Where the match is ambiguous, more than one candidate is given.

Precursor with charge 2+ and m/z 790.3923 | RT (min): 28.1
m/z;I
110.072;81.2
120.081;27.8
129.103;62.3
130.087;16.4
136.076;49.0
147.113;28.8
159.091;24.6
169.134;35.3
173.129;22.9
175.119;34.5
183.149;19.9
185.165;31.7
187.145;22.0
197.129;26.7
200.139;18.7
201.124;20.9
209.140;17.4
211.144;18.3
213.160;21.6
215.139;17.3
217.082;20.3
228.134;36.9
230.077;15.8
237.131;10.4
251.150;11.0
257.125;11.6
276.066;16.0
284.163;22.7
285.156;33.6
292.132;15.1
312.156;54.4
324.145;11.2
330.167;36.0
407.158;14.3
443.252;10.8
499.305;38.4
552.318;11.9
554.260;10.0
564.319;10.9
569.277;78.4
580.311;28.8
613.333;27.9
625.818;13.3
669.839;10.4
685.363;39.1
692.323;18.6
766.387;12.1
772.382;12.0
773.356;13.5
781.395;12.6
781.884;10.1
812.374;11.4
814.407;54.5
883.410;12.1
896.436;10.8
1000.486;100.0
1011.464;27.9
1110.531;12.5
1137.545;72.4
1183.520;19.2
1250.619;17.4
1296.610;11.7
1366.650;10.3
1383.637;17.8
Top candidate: DTIIHWEGEPINR (confidence 0.90)
Modified residues: none
Formula: C70H106N20O22
Calculated monoisotopic mass: 1578.7791 Da
Intensity explained: 54%
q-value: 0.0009
Protein match: Cell division control protein 48 (CDC48, P25694)
Location: 189-201
Measured neutral mass: 1578.770 Da
Termini: one end was not made by the enzyme
Order not fixed by the main ion series: D1-T2, G8-N12
Peak labels: {"imm H": 110.072, "imm W": 159.091, "y1": 175.119, "int PI-CO": 183.149, "int TI-CO": 187.145, "int TI-H2O": 197.129, "int IN-CO": 200.139, "int PI": 211.144, "int TI": 215.139, "b2": 217.082, "int IN": 228.134, "int IH": 251.150, "b3-H2O": 312.156, "int HW": 324.145, "b3": 330.167, "b4": 443.252, "a5": 552.318, "y9^2": 569.277, "b5": 580.311, "y10^2": 625.818, "y6": 685.363, "b6": 766.387, "p-H2O^2": 781.395, "p-NH3^2": 781.884, "y7": 814.407, "y8": 1000.486, "y9": 1137.545, "y10": 1250.619}

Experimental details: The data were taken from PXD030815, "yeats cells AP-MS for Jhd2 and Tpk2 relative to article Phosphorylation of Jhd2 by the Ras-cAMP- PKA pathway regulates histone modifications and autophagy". Sample: Saccharomyces cerevisiae. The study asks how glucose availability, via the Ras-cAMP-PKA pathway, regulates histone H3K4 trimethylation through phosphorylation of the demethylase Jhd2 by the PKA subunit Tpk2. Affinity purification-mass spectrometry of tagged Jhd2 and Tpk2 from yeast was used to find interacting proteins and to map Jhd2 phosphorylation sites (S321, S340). The sample: material: affinity-purified protein complexes from cell lysate; medium: YPD rich medium; time: grown to OD600 1.0; extract: anti-FLAG or IgG bead affinity purification, on-bead trypsin digest. Digestion: trypsin. These are HCD spectra acquired on Q Exactive HF.